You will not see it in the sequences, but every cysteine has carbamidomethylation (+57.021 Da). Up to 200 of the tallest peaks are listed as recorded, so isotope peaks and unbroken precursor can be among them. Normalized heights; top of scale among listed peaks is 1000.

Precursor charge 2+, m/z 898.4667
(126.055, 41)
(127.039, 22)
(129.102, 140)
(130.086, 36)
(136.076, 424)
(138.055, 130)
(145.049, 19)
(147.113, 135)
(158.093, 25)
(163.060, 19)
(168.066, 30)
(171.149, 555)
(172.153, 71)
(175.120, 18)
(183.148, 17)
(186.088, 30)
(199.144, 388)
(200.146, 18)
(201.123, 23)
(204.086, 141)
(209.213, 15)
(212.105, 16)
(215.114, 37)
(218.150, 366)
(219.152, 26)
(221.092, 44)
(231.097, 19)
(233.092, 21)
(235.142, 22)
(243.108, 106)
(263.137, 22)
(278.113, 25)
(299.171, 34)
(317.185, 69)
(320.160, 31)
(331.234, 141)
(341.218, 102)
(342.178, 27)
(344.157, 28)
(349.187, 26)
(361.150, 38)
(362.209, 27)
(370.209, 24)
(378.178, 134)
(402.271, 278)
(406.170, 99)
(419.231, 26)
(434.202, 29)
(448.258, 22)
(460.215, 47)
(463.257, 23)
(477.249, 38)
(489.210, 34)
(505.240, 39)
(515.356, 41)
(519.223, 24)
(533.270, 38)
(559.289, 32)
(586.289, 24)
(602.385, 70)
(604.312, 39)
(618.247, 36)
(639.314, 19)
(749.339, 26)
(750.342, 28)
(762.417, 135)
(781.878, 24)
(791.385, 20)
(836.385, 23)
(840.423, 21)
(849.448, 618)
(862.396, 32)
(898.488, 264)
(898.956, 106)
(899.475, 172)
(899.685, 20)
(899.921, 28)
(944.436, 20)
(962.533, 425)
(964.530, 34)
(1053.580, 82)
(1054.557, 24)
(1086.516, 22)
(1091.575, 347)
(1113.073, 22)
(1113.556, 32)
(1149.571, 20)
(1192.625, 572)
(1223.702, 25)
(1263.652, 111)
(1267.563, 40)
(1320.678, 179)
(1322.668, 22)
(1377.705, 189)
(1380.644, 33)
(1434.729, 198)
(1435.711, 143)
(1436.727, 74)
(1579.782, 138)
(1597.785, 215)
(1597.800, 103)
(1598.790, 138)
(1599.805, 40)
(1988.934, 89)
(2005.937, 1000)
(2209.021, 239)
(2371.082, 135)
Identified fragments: 147.113 [y1 +K] | 218.150 [y2 +A] | 331.234 [y3 +I] | 402.271 [y4 +A] | 515.356 [y5 +I] | 602.385 [y6 +S] | 762.417 [y7 +C] | 849.448 [y8 +S] | 962.533 [y9 +L] | 1091.575 [y10 +E] | 1192.625 [y11 +T] | 1263.652 [y12 +A] | 1320.678 [y13 +G] | 1377.705 [y14 +G] | 1434.729 [y15 +G] | 1597.785 [y16 +Y] | 199.144 [b2 +VV] | 362.209 [b3 +Y] | 419.231 [b4 +G] | 533.270 [b6 +GG] | 604.312 [b7 +A] | 129.102 [y1-H2O] | 130.086 [y1-NH3] | 201.123 [y2-NH3] | 1579.782 [y16-H2O] | 840.423 [y17-NH3 2+] | 171.149 [a2] | 186.088 [internal GGA] | 221.092 [internal YG] | 231.097 [internal TE] | 235.142 [internal VY-CO] | 243.108 [internal GGGA] | 263.137 [internal VY] | 278.113 [internal YGG] | 320.160 [internal VYG] | 136.076 [immonium Y] | 172.153 [a2 13C] | 200.146 [b2 13C] | 219.152 [y2 13C] | 1598.790 [y16 13C] | 1599.805 [y16 13C2]
Top hit: VVYGGGATELSCSIAIAK
Estimated confidence: 99%
Modifications: only the fixed ones
Chemical formula: C78H130N20O26S
Calculated monoisotopic mass: 1794.9186 Da
Cleavages seen: 16 of 17
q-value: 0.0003
Precursor neutral mass: 1794.919 Da
Order not shown by the fragments: none

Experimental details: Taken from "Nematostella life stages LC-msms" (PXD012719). Sampled organism(s): Nematostella vectensis. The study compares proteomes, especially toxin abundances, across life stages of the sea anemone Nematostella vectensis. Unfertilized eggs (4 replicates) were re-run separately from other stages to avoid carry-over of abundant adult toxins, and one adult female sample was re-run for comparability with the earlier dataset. Enzyme used for proteolysis: trypsin. The peptides were measured on Q Exactive. Fragments with a clear isotope pattern were recalculated as singly charged ions.